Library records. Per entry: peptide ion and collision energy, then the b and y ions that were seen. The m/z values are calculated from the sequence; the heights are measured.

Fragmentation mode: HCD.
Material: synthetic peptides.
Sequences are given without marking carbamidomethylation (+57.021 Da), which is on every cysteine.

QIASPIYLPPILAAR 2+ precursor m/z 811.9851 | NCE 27
	mz 175.119 intensity 0.010 = y1
	mz 242.150 intensity 0.210 = b2
	mz 313.187 intensity 0.170 = b3
	mz 317.193 intensity 0.020 = y3
	mz 369.237 intensity 0.010 = y7++
	mz 400.219 intensity 0.230 = b4
	mz 430.277 intensity 0.020 = y4
	mz 497.272 intensity 0.020 = b5
	mz 610.356 intensity 0.040 = b6
	mz 612.379 intensity 0.150 = y11++
	mz 640.414 intensity 0.030 = y6
	mz 655.895 intensity 0.040 = y12++
	mz 737.467 intensity 1.000 = y7
	mz 773.419 intensity 0.060 = b7
	mz 850.551 intensity 0.240 = y8
	mz 886.503 intensity 0.090 = b8
	mz 1013.614 intensity 0.310 = y9
	mz 1126.698 intensity 0.060 = y10
	mz 1223.751 intensity 0.740 = y11
	mz 1310.783 intensity 0.180 = y12
	mz 1381.820 intensity 0.250 = y13

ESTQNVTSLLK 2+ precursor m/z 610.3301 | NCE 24
	mz 147.113 intensity 0.310 = y1
	mz 217.082 intensity 0.090 = b2
	mz 260.197 intensity 0.210 = y2
	mz 318.130 intensity 0.020 = b3
	mz 373.281 intensity 0.090 = y3
	mz 446.188 intensity 0.040 = b4
	mz 451.769 intensity 0.120 = y8++
	mz 460.313 intensity 0.300 = y4
	mz 502.293 intensity 0.440 = y9++
	mz 545.809 intensity 0.050 = y10++
	mz 560.231 intensity 0.030 = b5
	mz 561.361 intensity 1.000 = y5
	mz 659.299 intensity 0.040 = b6
	mz 660.429 intensity 0.400 = y6
	mz 760.347 intensity 0.010 = b7
	mz 774.472 intensity 0.710 = y7
	mz 902.531 intensity 0.210 = y8
	mz 960.463 intensity 0.010 = b9
	mz 1003.578 intensity 0.160 = y9
	mz 1073.547 intensity 0.020 = b10
	mz 1090.610 intensity 0.020 = y10

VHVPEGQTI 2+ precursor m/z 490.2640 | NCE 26
	mz 132.102 intensity 0.460 = y1
	mz 233.150 intensity 0.770 = y2
	mz 237.135 intensity 0.430 = b2
	mz 336.203 intensity 0.580 = b3
	mz 374.193 intensity 0.130 = b7++
	mz 424.717 intensity 0.220 = b8++
	mz 562.298 intensity 0.150 = b5
	mz 619.320 intensity 0.150 = b6
	mz 644.325 intensity 0.080 = y6
	mz 747.378 intensity 1.000 = b7
	mz 848.426 intensity 0.400 = b8

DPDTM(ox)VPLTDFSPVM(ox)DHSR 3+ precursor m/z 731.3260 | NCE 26
	mz 175.119 intensity 0.050 = y1
	mz 213.087 intensity 0.060 = b2
	mz 262.151 intensity 0.010 = y2
	mz 328.114 intensity 0.110 = b3
	mz 399.210 intensity 0.060 = y3
	mz 429.200 intensity 0.330 = y7++
	mz 472.716 intensity 0.140 = y8++
	mz 514.237 intensity 0.040 = y4
	mz 546.251 intensity 0.070 = y9++
	mz 576.197 intensity 0.150 = b5
	mz 603.764 intensity 0.020 = y10++
	mz 654.288 intensity 0.080 = y11++
	mz 675.265 intensity 0.450 = b6
	mz 710.830 intensity 0.020 = y12++
	mz 759.356 intensity 1.000 = y13++
	mz 760.341 intensity 0.240 = y6
	mz 772.318 intensity 0.020 = b7
	mz 808.891 intensity 0.230 = y14++
	mz 857.393 intensity 0.450 = y7
	mz 882.408 intensity 0.170 = y15++
	mz 885.402 intensity 0.060 = b8
	mz 932.932 intensity 0.110 = y16++
	mz 944.425 intensity 0.160 = y8
	mz 986.450 intensity 0.040 = b9
	mz 990.445 intensity 0.110 = y17++
	mz 1091.494 intensity 0.070 = y9
	mz 1101.477 intensity 0.130 = b10
	mz 1206.521 intensity 0.020 = y10
	mz 1248.545 intensity 0.040 = b11
	mz 1307.568 intensity 0.040 = y11
	mz 1517.705 intensity 0.020 = y13

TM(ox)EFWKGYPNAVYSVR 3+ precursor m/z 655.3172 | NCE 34
	mz 175.119 intensity 0.360 = y1
	mz 249.090 intensity 0.400 = b2
	mz 274.187 intensity 0.040 = y2
	mz 361.219 intensity 0.240 = y3
	mz 378.133 intensity 0.210 = b3
	mz 453.246 intensity 0.180 = y8++
	mz 524.283 intensity 1.000 = y4
	mz 525.201 intensity 0.120 = b4
	mz 530.234 intensity 0.030 = b8++
	mz 623.351 intensity 0.530 = y5
	mz 627.336 intensity 0.240 = y11++
	mz 671.300 intensity 0.030 = b11++
	mz 694.388 intensity 0.470 = y6
	mz 711.281 intensity 0.040 = b5
	mz 720.375 intensity 0.070 = y12++
	mz 808.431 intensity 0.430 = y7
	mz 858.431 intensity 0.060 = y14++
	mz 896.397 intensity 0.090 = b7
	mz 905.484 intensity 0.960 = y8
	mz 1059.460 intensity 0.090 = b8
	mz 1068.547 intensity 0.110 = y9
	mz 1125.569 intensity 0.550 = y10
	mz 1253.664 intensity 0.080 = y11

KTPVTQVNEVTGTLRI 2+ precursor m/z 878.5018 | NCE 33
	mz 230.150 intensity 0.180 = b2
	mz 288.203 intensity 0.080 = y2
	mz 327.203 intensity 0.020 = b3
	mz 401.287 intensity 0.070 = y3
	mz 502.335 intensity 0.060 = y4
	mz 559.356 intensity 0.220 = y5
	mz 655.377 intensity 0.020 = b6
	mz 660.404 intensity 0.430 = y6
	mz 665.870 intensity 0.040 = y12++
	mz 754.446 intensity 0.030 = b7
	mz 759.472 intensity 0.350 = y7
	mz 763.930 intensity 0.730 = y14++
	mz 812.954 intensity 0.040 = b15++
	mz 814.454 intensity 0.120 = y15++
	mz 868.489 intensity 0.020 = b8
	mz 888.515 intensity 0.270 = y8
	mz 997.531 intensity 0.030 = b9
	mz 1002.558 intensity 1.000 = y9
	mz 1096.600 intensity 0.020 = b10
	mz 1101.626 intensity 0.680 = y10
	mz 1229.685 intensity 0.410 = y11
	mz 1330.733 intensity 0.720 = y12
	mz 1429.801 intensity 0.080 = y13
	mz 1526.854 intensity 0.180 = y14